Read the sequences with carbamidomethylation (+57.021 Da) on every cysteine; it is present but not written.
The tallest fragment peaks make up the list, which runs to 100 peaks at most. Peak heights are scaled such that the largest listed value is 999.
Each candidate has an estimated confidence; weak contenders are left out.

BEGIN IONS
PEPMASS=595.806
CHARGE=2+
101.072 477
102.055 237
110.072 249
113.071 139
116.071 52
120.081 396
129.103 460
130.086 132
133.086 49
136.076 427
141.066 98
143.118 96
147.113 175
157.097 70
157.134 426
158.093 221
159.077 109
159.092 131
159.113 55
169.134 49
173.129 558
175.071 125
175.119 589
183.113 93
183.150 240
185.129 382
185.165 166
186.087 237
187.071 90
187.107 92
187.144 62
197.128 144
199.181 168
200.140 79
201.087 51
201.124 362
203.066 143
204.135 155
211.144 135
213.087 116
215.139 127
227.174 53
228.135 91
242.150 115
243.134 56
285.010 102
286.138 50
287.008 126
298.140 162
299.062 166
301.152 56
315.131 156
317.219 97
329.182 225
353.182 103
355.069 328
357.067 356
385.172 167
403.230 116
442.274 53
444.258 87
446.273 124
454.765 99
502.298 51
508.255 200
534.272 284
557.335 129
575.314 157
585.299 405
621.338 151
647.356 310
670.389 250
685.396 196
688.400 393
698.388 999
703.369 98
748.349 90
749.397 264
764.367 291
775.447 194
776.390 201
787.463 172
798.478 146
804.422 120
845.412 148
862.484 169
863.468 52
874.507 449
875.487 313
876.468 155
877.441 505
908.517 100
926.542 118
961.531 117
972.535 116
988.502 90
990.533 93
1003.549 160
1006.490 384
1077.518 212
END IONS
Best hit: LAETELMLDR
Confidence: firm
Modifications: none | Formula: C50H87N13O18S | Theoretical neutral mass: 1189.6013 Da | Explained intensity: 19% | From protein: ODAD1 central coiled coil region domain-containing protein (Tb11.01.7750, Q381H7) | Protein positions: 373-382 | Species: Trypanosoma brucei | Neutral mass: 1189.597 Da | Residues the ladder does not order: T4-E5, L8-D9
Matched peaks: 102.06 Imm-E, 157.13 a2, 158.09 y1-NH3, 175.12 y1, 185.13 b2, 403.23 y3, 534.27 y4, 647.36 y5, 877.44 y7, 1006.49 y8, 1077.52 y9

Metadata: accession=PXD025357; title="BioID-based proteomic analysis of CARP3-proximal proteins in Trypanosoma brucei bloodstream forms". Sample organism: Trypanosoma brucei. Conditions of this sample: material: cells; time: bloodstream form. Peptides were produced with trypsin as the protease. Which instrument? Q Exactive. Fragment m/z values are singly charged equivalents where a charge could be assigned, and as recorded otherwise.